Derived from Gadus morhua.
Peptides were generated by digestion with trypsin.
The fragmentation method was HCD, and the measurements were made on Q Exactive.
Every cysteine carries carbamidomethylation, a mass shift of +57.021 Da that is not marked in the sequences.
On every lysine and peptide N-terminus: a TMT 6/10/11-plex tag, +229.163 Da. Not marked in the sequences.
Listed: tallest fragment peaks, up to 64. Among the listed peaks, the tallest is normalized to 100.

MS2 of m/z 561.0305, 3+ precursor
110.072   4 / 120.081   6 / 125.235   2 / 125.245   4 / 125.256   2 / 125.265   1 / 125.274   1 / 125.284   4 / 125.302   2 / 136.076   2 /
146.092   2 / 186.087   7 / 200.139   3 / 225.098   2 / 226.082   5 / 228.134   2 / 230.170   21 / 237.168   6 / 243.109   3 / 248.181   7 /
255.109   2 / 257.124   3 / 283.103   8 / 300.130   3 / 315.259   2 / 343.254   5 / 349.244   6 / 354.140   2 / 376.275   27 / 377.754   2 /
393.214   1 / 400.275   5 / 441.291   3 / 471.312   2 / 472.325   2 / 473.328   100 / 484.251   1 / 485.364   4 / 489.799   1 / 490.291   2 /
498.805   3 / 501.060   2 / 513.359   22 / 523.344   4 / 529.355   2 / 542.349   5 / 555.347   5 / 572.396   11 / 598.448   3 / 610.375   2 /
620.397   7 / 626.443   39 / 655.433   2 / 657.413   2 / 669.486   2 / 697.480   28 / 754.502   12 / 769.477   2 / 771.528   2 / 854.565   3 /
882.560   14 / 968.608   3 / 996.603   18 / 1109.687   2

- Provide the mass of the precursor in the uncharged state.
  Result 1680.070 Da; calc: (m/z − 1.00728) × 3.

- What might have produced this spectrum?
  #1 IGLLAGQNLVPK | confident, 99%

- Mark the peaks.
  internal GQ (186.087), internal NL-CO (200.139), internal NL (228.134), intact tag (230.170), y2++ (237.168), internal QN (243.109), internal AGQ (257.124), internal GQN (300.130), a1 (315.259), b1 (343.254), y1 (376.275), b2 (400.275), y2 (473.328), a3 (485.364), b3 (513.359), y3 (572.396), a4 (598.448), b4 (626.443), a5 (669.486), b5 (697.480), b6 (754.502), a7 (854.565), b7 (882.560), a8 (968.608), b8 (996.603), b9 (1109.687)

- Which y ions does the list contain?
  y1, y2 and y3.

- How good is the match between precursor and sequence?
  By calculation the m/z is 561.0307, which means an error of -0.4 ppm.

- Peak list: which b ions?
  b1, b2, b3, b4, b5, b6, b7, b8 and b9.

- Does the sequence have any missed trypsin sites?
  None present.